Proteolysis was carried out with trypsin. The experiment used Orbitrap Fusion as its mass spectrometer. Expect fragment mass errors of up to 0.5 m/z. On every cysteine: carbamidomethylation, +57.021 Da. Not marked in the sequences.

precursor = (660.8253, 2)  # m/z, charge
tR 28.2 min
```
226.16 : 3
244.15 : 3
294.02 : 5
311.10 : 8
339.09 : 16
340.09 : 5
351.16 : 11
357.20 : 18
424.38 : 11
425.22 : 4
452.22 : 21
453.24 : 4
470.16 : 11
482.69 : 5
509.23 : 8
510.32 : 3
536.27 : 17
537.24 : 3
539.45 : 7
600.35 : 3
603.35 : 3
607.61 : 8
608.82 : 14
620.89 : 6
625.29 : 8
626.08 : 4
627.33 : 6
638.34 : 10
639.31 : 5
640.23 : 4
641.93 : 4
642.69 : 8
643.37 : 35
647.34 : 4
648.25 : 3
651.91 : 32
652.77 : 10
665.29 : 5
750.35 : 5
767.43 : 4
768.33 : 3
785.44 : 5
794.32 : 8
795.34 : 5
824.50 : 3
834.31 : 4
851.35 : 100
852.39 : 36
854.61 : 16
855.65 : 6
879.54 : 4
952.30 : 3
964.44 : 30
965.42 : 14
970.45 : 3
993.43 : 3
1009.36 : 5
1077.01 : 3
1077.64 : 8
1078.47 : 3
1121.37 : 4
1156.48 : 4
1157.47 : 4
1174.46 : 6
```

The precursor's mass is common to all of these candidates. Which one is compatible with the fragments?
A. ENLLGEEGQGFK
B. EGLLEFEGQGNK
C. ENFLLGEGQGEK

Option: A; peptide: ENLLGEEGQGFK. Counting the matched b and y ions gives 16 for A, 1 for B and 5 for C.

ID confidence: very high, 99%
Assigned peaks: 226.16 (b2-H2O); 244.15 (b2); 294.02 (y2); 339.09 (b3-H2O); 351.16 (y3); 357.20 (b3); 452.22 (b4-H2O); 470.16 (b4); 482.69 (y9^2); 509.23 (b5-H2O); 536.27 (y5); 537.24 (y5 isotope); 539.45 (y10^2); 638.34 (b6-H2O); 647.34 (y6-H2O); 651.91 (precursor-H2O^2); 665.29 (y6); 767.43 (b7-H2O); 785.44 (b7); 794.32 (y7); 795.34 (y7 isotope); 834.31 (y8-NH3); 851.35 (y8); 852.39 (y8 isotope); 964.44 (y9); 965.42 (y9 isotope); 970.45 (b9); 1009.36 (b10-H2O); 1077.64 (y10); 1078.47 (y10 isotope); 1156.48 (b11-H2O); 1157.47 (b11-NH3); 1174.46 (b11)